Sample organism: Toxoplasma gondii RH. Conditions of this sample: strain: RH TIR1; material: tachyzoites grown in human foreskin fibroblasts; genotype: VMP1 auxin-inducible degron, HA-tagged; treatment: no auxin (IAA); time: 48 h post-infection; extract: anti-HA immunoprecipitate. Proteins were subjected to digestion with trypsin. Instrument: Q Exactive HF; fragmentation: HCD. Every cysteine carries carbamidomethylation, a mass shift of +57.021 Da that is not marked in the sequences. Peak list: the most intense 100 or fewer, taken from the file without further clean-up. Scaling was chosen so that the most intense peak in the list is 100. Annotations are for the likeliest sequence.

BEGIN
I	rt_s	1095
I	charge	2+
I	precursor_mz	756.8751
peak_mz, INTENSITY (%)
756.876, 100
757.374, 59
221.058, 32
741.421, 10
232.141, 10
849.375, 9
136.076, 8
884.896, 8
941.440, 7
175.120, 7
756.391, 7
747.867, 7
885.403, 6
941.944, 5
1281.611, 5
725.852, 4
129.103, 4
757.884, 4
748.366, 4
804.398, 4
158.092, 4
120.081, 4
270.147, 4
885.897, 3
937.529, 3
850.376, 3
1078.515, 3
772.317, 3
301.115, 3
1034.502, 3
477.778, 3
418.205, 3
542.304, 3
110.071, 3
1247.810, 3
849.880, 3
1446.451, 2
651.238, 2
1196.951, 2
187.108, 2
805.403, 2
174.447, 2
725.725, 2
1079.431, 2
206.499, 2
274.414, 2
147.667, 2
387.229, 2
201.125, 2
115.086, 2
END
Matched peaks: y1 175.120 | y2 232.141 | y4 418.205 | y7 741.421 | y9^2 477.778 | y10^2 542.304 | b3 301.115 | b7 772.317 | b12 1281.611 | y1-NH3 158.092 | y9-NH3 937.529 | b10-NH3 1078.515 | prec-H2O^2 747.867 | prec^2 756.876 | prec-H2O^2+i 748.366 | prec^2+i 757.374
Top candidate: [+27.9949]-TNGEEGRPLLGEGR
Estimated probability: 0.75
Alternative assignments: T[+27.9949]NGEEGRPLLGEGR (0.15)
Same sequence; the site is what is uncertain.
Measured neutral mass: 1511.736 Da